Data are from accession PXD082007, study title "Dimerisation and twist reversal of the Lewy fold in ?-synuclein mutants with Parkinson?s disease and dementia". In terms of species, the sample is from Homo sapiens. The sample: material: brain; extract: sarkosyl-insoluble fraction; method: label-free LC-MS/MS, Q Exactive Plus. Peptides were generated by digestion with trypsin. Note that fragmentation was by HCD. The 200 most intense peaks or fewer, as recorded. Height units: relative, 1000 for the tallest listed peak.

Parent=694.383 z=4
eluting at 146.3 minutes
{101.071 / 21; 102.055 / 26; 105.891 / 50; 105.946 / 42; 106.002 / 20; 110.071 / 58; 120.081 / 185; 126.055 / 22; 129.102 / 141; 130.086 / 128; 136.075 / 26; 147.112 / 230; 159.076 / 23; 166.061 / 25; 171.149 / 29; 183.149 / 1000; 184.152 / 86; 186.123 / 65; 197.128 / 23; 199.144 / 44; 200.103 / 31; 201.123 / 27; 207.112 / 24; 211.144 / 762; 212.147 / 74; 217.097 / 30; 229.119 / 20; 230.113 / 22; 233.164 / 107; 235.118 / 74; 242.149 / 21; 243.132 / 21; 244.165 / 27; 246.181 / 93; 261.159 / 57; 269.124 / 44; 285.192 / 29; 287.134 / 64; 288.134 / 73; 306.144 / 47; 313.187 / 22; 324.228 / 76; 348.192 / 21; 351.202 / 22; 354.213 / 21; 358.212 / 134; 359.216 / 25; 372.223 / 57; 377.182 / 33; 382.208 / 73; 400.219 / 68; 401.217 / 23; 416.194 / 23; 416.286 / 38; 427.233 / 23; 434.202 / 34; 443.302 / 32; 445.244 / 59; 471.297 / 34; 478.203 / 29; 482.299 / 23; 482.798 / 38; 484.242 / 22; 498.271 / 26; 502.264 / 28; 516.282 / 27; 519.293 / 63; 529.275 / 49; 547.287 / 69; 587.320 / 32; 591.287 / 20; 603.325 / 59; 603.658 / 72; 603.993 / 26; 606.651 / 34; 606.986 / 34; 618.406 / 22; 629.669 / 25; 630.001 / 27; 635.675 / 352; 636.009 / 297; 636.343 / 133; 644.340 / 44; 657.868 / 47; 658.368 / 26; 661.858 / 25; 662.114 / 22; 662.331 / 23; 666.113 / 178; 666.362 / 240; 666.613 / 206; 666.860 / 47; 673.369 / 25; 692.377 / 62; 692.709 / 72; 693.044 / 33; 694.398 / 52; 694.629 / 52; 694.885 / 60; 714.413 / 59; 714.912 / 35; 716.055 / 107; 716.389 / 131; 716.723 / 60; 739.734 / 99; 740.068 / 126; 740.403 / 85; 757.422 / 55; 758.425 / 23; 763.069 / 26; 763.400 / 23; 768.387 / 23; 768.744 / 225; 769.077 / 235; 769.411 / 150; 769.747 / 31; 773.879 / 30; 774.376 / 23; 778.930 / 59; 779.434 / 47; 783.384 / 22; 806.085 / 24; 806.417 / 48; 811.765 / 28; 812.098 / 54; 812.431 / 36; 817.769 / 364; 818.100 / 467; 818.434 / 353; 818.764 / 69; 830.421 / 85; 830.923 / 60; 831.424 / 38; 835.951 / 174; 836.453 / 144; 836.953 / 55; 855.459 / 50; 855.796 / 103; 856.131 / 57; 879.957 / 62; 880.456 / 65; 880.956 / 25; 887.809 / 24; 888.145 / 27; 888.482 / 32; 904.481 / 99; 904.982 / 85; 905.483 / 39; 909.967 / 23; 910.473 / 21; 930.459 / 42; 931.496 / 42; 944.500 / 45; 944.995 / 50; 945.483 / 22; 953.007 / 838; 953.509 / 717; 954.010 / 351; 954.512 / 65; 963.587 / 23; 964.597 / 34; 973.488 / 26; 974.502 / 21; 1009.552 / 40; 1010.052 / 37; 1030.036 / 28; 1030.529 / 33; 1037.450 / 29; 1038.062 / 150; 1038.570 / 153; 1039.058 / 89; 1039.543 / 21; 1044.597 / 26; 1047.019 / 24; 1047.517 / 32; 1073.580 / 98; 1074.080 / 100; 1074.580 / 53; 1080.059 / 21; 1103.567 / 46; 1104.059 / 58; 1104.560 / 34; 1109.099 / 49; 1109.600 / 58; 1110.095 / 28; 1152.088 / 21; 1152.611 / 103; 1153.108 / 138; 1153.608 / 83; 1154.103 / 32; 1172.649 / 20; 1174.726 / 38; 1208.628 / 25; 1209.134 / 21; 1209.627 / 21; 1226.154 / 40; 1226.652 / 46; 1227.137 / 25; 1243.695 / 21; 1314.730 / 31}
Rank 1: IPIFSAAGLPHNEIAAQIC[Carbamidomethyl]RQAGLVK (near certain, 99%)
Modifications: carbamidomethylation on C19 | Formula: C124H204N36O34S | Matched intensity: 81% | Cleavages seen: 22 of 25 | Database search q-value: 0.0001
Peak labels: [(147.112, "y1"), (246.181, "y2"), (416.286, "y4"), (244.165, "y5 2+"), (1044.597, "y9"), (1172.649, "y10"), (1243.695, "y11"), (1314.730, "y12"), (657.868, "y12 2+"), (714.413, "y13 2+"), (778.930, "y14 2+"), (835.951, "y15 2+"), (904.481, "y16 2+"), (603.325, "y16 3+"), (953.007, "y17 2+"), (635.675, "y17 3+"), (1009.552, "y18 2+"), (673.369, "y18 3+"), (1038.062, "y19 2+"), (692.377, "y19 3+"), (1073.580, "y20 2+"), (716.055, "y20 3+"), (1109.099, "y21 2+"), (739.734, "y21 3+"), (1152.611, "y22 2+"), (768.744, "y22 3+"), (1226.154, "y23 2+"), (817.769, "y23 3+"), (855.459, "y24 3+"), (887.809, "y25 3+"), (666.113, "y25 4+"), (211.144, "b2"), (324.228, "b3"), (471.297, "b4"), (757.422, "b8"), (1208.628, "b23 2+"), (806.085, "b23 3+"), (129.102, "y1-H2O"), (130.086, "y1-NH3"), (944.500, "y17-NH3 2+"), (183.149, "a2"), (443.302, "a4"), (159.076, "int(SA)"), (200.103, "int(AQ)"), (230.113, "int(SAA)"), (233.164, "int(IF-CO)"), (235.118, "int(PH)"), (242.149, "int(QI)"), (243.132, "int(EI)"), (261.159, "int(IF)"), (287.134, "int(SAAG)"), (288.134, "int(FSA-H2O)"), (306.144, "int(FSA)"), (313.187, "int(AQI)"), (348.192, "int(IFS)"), (358.212, "int(PIF)"), (377.182, "int(FSAA)"), (445.244, "int(PIFS)"), (478.203, "int(PHNE)"), (516.282, "int(PIFSA)"), (587.320, "int(PIFSAA)"), (591.287, "int(PHNEI)"), (101.071, "Q immonium"), (102.055, "E immonium"), (110.071, "H immonium"), (120.081, "F immonium"), (184.152, "a2 M+1"), (212.147, "b2 M+1"), (359.216, "int(PIF) M+1"), (603.658, "y16 3+ M+1"), (603.993, "y16 3+ M+2"), (636.009, "y17 3+ M+1"), (636.343, "y17 3+ M+2"), (658.368, "y12 2+ M+1"), (666.362, "y25 4+ M+1"), (666.613, "y25 4+ M+2"), (666.860, "y25 4+ M+3"), (692.709, "y19 3+ M+1"), (693.044, "y19 3+ M+2"), (714.912, "y13 2+ M+1"), (716.389, "y20 3+ M+1"), (716.723, "y20 3+ M+2"), (740.068, "y21 3+ M+1"), (740.403, "y21 3+ M+2"), (758.425, "b8 M+1"), (769.077, "y22 3+ M+1"), (769.411, "y22 3+ M+2"), (769.747, "y22 3+ M+3"), (779.434, "y14 2+ M+1"), (806.417, "b23 3+ M+1"), (818.100, "y23 3+ M+1"), (818.434, "y23 3+ M+2"), (818.764, "y23 3+ M+3"), (836.453, "y15 2+ M+1"), (836.953, "y15 2+ M+2"), (855.796, "y24 3+ M+1"), (856.131, "y24 3+ M+2"), (888.145, "y25 3+ M+1"), (888.482, "y25 3+ M+2"), (904.982, "y16 2+ M+1"), (905.483, "y16 2+ M+2"), (944.995, "y17-NH3 2+ M+1"), (953.509, "y17 2+ M+1"), (954.010, "y17 2+ M+2"), (954.512, "y17 2+ M+3"), (1010.052, "y18 2+ M+1"), (1038.570, "y19 2+ M+1"), (1074.080, "y20 2+ M+1"), (1074.580, "y20 2+ M+2"), (1109.600, "y21 2+ M+1"), (1110.095, "y21 2+ M+2"), (1153.108, "y22 2+ M+1"), (1153.608, "y22 2+ M+2"), (1154.103, "y22 2+ M+3"), (1209.134, "b23 2+ M+1"), (1209.627, "b23 2+ M+2"), (1226.652, "y23 2+ M+1")]